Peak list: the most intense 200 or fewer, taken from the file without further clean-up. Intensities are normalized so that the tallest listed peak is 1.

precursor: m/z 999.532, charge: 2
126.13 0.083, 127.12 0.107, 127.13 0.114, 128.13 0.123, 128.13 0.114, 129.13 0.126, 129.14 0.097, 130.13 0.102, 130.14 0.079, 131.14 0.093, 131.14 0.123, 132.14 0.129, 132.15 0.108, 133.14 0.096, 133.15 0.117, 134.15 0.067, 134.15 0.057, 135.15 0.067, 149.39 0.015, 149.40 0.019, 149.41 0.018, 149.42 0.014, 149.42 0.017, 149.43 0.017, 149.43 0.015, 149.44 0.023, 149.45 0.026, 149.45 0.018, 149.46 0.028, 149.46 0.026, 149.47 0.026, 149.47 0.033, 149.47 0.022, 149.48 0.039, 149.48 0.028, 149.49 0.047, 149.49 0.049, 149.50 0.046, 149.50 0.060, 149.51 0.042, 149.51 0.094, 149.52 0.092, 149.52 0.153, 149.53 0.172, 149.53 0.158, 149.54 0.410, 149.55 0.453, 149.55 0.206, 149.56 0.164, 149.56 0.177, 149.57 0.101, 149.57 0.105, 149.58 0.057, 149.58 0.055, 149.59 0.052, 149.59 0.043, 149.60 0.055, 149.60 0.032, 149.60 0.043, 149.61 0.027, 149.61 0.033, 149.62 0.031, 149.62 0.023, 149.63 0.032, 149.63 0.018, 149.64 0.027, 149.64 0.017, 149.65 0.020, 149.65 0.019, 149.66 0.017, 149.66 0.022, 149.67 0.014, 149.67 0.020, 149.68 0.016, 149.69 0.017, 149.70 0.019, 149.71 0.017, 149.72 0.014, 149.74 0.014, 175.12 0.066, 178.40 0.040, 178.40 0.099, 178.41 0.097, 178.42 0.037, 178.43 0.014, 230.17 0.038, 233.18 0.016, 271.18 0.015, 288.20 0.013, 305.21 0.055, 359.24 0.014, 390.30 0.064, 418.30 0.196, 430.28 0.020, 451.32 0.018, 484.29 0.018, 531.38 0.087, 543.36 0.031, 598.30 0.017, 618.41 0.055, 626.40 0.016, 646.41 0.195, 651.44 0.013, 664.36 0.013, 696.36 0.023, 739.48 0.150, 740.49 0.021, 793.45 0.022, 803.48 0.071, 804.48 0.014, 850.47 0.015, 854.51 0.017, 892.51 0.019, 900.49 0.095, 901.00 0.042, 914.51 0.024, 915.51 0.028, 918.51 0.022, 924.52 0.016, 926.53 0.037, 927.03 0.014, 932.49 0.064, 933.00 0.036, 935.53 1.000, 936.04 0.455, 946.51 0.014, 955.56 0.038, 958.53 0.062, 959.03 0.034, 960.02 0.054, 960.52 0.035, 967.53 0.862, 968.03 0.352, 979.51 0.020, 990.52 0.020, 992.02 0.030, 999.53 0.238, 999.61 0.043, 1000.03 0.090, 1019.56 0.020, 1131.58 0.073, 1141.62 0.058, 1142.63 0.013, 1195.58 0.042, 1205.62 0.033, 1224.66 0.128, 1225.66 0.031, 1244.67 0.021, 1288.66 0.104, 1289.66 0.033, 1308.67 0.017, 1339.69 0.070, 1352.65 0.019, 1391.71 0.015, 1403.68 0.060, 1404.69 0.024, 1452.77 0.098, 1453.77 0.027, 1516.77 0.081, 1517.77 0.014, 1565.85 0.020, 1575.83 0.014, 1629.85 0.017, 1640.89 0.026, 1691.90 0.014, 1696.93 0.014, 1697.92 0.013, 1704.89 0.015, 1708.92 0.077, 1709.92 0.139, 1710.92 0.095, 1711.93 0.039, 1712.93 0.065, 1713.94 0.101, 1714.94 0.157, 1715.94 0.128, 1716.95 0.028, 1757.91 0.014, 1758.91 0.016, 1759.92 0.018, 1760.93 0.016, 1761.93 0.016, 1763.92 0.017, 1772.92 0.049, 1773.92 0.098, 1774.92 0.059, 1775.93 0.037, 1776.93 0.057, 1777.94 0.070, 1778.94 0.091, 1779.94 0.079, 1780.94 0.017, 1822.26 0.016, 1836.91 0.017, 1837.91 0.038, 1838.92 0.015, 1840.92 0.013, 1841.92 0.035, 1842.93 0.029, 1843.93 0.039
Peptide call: (+304.21)-LLDM(+15.99)GETDLM(+15.99)LAALR [0.90]
Modified residues: a TMTpro tag on the N-terminus, oxidation on M4 and oxidation on M10 | Molecular formula: C79[13C]7H149N19[15N]2O28S2 | Cleavages seen: 14 of 14 | Protein: Protein unc-45 homolog A (UNC45A, Q9H3U1) | Position in protein: 203-217 | Taxon: Homo sapiens | Measured neutral mass: 1997.049 Da
Matched peaks: 126.13 is reporter ion | 127.12 is reporter ion | 127.13 is reporter ion | 128.13 is reporter ion | 128.13 is reporter ion | 129.13 is reporter ion | 129.14 is reporter ion | 130.13 is reporter ion | 130.14 is reporter ion | 131.14 is reporter ion | 131.14 is reporter ion | 132.14 is reporter ion | 132.15 is reporter ion | 133.14 is reporter ion | 133.15 is reporter ion | 134.15 is reporter ion | 134.15 is reporter ion | 135.15 is reporter ion | 175.12 is y1 | 271.18 is y2-NH3 | 288.20 is y2 | 305.21 is tag ion | 359.24 is y3 | 390.30 is a1 | 418.30 is b1 | 430.28 is y4 | 531.38 is b2 | 543.36 is y5 | 618.41 is a3 | 626.40 is y6-CH4SO | 646.41 is b3 | 739.48 is y7-CH4SO | 740.49 is y7-CH4SO iso1 | 793.45 is b4 | 803.48 is y7 | 804.48 is y7 iso1 | 850.47 is b5 | 854.51 is y8-CH4SO | 900.49 is y8-H2O | 915.51 is b6-CH4SO | 918.51 is y8 | 955.56 is y9-CH4SO | 967.53 is prec-CH4SO++ | 968.03 is prec-CH4SO++ iso1 | 979.51 is b6 | 990.52 is prec-H2O++ | 999.53 is prec++ | 1000.03 is prec++ iso1 | 1019.56 is y9 | 1131.58 is b8-CH4SO | 1141.62 is y11-CH4SO | 1142.63 is y11-CH4SO iso1 | 1195.58 is b8 | 1205.62 is y11 | 1244.67 is b9-CH4SO | 1288.66 is y12-CH4SO | 1289.66 is y12-CH4SO iso1 | 1308.67 is b9 | 1352.65 is y12 | 1391.71 is b10-CH4SO | 1403.68 is y13-CH4SO | 1404.69 is y13-CH4SO iso1 | 1516.77 is y14-CH4SO | 1517.77 is y14-CH4SO iso1 | 1575.83 is b12-CH4SO

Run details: The biological material was derived from Homo sapiens. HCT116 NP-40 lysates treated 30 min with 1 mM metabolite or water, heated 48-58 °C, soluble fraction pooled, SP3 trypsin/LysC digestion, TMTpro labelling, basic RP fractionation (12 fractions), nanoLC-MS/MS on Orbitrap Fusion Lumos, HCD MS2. Experimental condition: strain: HCT116; material: cell lysate; extract: soluble fraction after 48-58 °C heat gradient; multiplexed treatments: water control, O-acetyl-ADP-ribose, ADP-ribose, nicotinamide, NAD, AMP (1 mM each). For digestion, trypsin was used. These are HCD spectra acquired on Orbitrap Fusion Lumos.